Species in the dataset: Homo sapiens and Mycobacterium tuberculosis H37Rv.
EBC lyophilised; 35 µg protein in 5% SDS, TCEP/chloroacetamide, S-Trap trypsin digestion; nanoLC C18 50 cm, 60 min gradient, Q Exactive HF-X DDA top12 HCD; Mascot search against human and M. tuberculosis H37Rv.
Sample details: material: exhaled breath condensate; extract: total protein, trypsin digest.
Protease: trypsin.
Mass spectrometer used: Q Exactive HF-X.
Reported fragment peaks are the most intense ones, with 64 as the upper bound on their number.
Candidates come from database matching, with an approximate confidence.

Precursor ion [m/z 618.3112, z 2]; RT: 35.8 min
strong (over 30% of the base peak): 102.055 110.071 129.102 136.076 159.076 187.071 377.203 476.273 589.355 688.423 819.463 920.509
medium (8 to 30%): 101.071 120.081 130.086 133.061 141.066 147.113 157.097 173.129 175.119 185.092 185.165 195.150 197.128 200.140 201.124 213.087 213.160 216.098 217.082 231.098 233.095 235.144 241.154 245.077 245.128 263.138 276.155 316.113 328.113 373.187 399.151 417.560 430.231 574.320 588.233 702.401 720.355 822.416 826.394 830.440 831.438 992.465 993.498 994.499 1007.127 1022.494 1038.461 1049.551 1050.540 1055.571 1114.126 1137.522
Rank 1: ADETMVLVTEK
Probability correct: 99%
PTMs: none | Elemental formula: C52H90N12O20S | Calculated mass: 1234.6115 Da | Matched intensity: 44% | Cleavages seen: 9 of 10 | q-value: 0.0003 | From protein: Conserved protein (Rv2314c, P71898) | Location: 21-31 | Organism: Mycobacterium tuberculosis | Observed mass: 1234.608 Da | Order not fixed by the main ion series: A1-D2
Explained peaks:
102.06	immonium E
129.10	y1-H2O
130.09	y1-NH3
147.11	y1
159.08	a2
187.07	b2
276.16	y2
316.11	b3
377.20	y3
399.15	b4-H2O
476.27	y4
589.36	y5
688.42	y6
819.46	y7
920.51	y8
1049.55	y9